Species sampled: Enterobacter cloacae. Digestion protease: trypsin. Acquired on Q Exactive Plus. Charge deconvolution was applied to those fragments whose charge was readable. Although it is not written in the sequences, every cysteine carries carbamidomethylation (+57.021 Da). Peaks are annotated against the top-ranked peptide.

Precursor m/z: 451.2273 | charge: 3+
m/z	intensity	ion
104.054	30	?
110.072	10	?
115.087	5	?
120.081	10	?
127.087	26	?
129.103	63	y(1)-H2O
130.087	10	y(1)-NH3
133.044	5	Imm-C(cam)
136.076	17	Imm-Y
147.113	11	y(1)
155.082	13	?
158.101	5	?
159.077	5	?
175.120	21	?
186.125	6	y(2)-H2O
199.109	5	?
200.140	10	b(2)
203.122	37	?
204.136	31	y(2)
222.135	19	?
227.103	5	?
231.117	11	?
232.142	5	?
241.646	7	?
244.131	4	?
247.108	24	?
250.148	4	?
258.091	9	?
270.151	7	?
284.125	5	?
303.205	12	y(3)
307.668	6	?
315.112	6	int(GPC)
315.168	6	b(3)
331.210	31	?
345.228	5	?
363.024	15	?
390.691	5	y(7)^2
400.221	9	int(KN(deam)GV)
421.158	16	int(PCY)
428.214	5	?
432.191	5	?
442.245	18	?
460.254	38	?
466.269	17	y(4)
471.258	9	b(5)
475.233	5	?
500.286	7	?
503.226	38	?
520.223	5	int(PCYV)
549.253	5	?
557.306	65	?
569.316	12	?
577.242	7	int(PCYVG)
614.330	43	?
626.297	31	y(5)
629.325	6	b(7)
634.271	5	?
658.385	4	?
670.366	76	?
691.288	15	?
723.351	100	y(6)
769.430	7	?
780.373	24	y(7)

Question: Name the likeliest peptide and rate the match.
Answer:
1. AKN(deam)GVTGPCYVGK [0.98]

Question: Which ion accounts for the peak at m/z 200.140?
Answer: mz=200.140; ion=b(2); description=the first 2 residues (AK), charge 1+

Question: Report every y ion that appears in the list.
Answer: y1, y2, y3, y4, y5, y6 and y7.

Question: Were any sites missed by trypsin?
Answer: 1 in total, after K2.